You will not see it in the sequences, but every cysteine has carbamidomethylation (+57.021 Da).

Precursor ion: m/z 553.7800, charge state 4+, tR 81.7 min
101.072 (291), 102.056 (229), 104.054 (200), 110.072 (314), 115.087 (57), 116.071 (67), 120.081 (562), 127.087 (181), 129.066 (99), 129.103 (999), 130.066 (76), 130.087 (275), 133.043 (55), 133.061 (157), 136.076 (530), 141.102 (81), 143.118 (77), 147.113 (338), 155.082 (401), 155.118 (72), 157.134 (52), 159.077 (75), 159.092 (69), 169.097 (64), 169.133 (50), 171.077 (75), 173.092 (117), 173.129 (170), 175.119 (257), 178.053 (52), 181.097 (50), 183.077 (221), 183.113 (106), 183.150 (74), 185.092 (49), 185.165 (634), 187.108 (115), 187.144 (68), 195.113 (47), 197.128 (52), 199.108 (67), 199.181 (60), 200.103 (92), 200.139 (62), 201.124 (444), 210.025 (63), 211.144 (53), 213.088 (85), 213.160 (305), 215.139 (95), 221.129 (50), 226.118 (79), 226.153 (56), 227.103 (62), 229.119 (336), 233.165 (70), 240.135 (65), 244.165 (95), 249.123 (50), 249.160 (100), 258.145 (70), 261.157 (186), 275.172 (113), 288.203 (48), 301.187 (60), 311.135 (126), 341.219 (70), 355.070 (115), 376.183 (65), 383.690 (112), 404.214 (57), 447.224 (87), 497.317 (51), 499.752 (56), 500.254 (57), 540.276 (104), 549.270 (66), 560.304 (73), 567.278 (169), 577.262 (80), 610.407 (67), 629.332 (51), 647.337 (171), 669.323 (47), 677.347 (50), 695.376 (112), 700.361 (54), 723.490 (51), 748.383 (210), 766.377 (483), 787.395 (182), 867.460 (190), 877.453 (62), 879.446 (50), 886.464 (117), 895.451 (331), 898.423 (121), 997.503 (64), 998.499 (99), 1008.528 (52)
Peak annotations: 101.072 [imm Q] | 102.056 [a1] | 104.054 [imm M] | 129.103 [y1-H2O] | 130.087 [y1-NH3] | 136.076 [imm Y] | 147.113 [y1] | 173.092 [a2] | 183.077 [b2-H2O] | 200.139 [y2-H2O] | 201.124 [y2-NH3] | 258.145 [y3-NH3] | 275.172 [y3] | 301.187 [int TAK] | 311.135 [b3-H2O] | 404.214 [y4] | 499.752 [y9²⁺] | 500.254 [y9²⁺ isotope] | 540.276 [y10-H2O²⁺] | 567.278 [y5] | 695.376 [y6] | 867.460 [y8] | 997.503 [y18-H2O²⁺] | 998.499 [y9]
Ranking:
1. EAQSTARELEVMTAKYEGAK: 90%
Modifications: none
Elemental formula: C93H154N26O34S
Calculated monoisotopic mass: 2211.0841 Da
Mass error: +3.0 ppm
Intensity explained: 35%
Backbone bonds with an ion: 7 of 19
Protein match: Nuclear mitotic apparatus protein 1 (NUMA1, Q14980)
Residues: 1497-1516

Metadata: The sample material stems from Homo sapiens. Experimental condition: material: peripheral blood mononuclear cells; treatment: inflammatory stimulation plus dexamethasone; extract: nuclear proteins; method: Q Exactive LC-MS/MS. Protease used: trypsin. The method of fragmentation was HCD.